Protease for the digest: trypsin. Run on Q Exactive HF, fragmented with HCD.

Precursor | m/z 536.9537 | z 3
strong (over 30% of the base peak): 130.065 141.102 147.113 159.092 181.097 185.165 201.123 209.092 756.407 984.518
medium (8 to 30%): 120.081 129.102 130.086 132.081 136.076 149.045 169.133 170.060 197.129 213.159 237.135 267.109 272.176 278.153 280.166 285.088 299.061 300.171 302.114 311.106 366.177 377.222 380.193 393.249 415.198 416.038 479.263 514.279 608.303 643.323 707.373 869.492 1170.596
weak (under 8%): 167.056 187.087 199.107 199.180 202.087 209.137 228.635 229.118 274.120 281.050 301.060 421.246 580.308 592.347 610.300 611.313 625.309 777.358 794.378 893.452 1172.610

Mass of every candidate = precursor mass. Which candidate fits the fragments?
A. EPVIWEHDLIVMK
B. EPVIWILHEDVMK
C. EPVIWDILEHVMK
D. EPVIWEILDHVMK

Best fit: C
Matches among the b and y ions: 5 for A, 5 for B, 9 for C and 6 for D.

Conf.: 0.99
Explained peaks: 147.113 = y(1), 278.153 = y(2), 377.222 = y(3), 514.279 = y(4), 643.323 = y(5), 756.407 = y(6), 869.492 = y(7), 984.518 = y(8), 1170.596 = y(9), 129.102 = y(1)-H2O, 130.086 = y(1)-NH3, 625.309 = y(5)-H2O, 209.092 = b(2)-H2O, 421.246 = b(4)-H2O, 199.107 = a(2), 366.177 = internal-EHV, 380.193 = internal-LEH, 415.198 = internal-IWD, 479.263 = internal-LEHV, 159.092 = immonium W